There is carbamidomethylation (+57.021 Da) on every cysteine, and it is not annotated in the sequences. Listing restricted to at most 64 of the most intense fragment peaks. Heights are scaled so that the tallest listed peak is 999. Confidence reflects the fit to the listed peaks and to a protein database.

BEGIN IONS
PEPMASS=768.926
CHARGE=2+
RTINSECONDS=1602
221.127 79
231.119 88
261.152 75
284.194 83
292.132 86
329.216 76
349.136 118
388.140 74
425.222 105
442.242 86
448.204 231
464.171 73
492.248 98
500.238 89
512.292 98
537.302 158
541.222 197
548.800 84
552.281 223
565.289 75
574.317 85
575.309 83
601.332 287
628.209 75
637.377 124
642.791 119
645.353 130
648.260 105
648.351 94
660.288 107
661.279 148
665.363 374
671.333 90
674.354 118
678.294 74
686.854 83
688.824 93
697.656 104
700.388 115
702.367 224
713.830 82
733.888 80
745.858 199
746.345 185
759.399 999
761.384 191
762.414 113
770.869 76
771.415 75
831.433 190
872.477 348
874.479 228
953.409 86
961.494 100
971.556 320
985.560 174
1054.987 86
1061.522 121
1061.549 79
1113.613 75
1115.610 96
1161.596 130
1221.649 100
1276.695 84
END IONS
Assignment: IFYQLLGGAGEQLK
Estimated confidence: confident
Calculated mass: 1535.8348 Da | Share of listed intensity explained: 34% | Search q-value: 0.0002 | Protein: Myosin-14 (MYH14, Q7Z406) | Residues: 303-316 | Taxon: Homo sapiens | Precursor neutral mass: 1535.837 Da
Identified fragments:
* 759.399 = y8
* 665.363 = b5
* 872.477 = y9
* 874.479 = b8-H2O
* 702.367 = y7
* 552.281 = b4
* 985.560 = y10
* 645.353 = y6
* 574.317 = y5
* 548.800 = y11-NH3++
* 1276.695 = y12
* 284.194 = int LLG
* 1113.613 = y11

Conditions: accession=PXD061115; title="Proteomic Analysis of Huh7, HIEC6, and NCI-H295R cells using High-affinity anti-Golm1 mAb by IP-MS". Species of origin: Homo sapiens. Sample details: strain: NCI-H295R; treatment: control IgG pull-down; extract: immunoprecipitation. Protease: trypsin. Spectra from Bruker Daltonics timsTOF series.